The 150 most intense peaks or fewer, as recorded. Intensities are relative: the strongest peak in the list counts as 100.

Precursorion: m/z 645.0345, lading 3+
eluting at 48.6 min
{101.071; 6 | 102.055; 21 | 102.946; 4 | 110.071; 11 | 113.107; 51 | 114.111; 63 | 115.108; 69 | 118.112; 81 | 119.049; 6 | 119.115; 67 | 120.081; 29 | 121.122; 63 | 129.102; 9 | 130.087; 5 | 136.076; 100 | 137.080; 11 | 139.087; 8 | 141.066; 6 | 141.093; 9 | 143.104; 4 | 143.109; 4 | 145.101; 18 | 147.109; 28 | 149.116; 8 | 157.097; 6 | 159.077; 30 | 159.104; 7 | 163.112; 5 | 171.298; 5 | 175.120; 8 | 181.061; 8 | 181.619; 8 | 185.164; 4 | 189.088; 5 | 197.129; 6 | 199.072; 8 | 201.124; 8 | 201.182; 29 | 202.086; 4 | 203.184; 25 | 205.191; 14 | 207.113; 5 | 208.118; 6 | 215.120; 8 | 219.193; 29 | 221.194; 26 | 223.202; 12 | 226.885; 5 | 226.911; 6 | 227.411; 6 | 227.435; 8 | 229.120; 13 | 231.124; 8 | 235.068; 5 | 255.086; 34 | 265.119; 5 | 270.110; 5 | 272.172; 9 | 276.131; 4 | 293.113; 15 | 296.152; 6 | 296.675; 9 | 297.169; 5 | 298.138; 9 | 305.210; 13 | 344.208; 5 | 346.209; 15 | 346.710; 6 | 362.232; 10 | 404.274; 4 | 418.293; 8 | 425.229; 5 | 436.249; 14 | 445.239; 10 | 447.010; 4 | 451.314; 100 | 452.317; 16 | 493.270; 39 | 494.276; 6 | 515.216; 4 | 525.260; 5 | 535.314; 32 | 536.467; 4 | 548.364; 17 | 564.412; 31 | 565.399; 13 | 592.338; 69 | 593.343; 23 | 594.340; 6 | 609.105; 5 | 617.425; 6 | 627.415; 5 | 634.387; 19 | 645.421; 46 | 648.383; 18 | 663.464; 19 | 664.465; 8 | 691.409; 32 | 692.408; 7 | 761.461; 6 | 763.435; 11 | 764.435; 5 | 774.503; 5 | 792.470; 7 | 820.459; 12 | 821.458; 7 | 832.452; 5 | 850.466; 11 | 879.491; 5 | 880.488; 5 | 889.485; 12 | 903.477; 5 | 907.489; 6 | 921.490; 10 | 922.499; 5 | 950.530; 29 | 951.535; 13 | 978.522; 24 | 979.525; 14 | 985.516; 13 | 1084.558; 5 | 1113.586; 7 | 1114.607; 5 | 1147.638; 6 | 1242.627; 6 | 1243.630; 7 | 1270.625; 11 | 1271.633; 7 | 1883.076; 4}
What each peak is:
- y1 +K[iTRAQ8plex], 451.314
- y2 +I, 564.412
- y3 +V, 663.464
- b1 +[iTRAQ8plex]-M[Carbamidomethyl], 493.270
- b2 +V, 592.338
- b3 +V, 691.409
- b4 +E, 820.459
- b5 +S, 907.489
- b6 +A, 978.522
- b8 +YE, 1270.625
- y4-H2O, 774.503
- b5-H2O, 889.485
- a5, 879.491
- a6, 950.530
- a8, 1242.627
- Imm-E, 102.055
- Imm-Y, 136.076
- whole tag, 305.210
- reporter, 113.107
- reporter, 114.111
- reporter, 115.108
- reporter, 118.112
- reporter, 119.115
- reporter, 121.122
- Imm-Y M+1, 137.080
- y1 M+1, 452.317
- b1 M+1, 494.276
- b2 M+1, 593.343
- y3 M+1, 664.465
- b3 M+1, 692.408
- b4 M+1, 821.458
- a5 M+1, 880.488
- a6 M+1, 951.535
- b6 M+1, 979.525
- a8 M+1, 1243.630
- b8 M+1, 1271.633
Call: [iTRAQ8plex]-M[Carbamidomethyl]VVESAYEVIK[iTRAQ8plex] (0.70)

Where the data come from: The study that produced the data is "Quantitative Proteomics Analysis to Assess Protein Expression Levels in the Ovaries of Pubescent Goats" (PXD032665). Organism of origin: Capra hircus. Sample details: strain: Anhui white goat; material: ovary; itraq mix: prepubertal and pubertal ovaries. Proteolysis was carried out with trypsin. Data were collected on Q Exactive HF.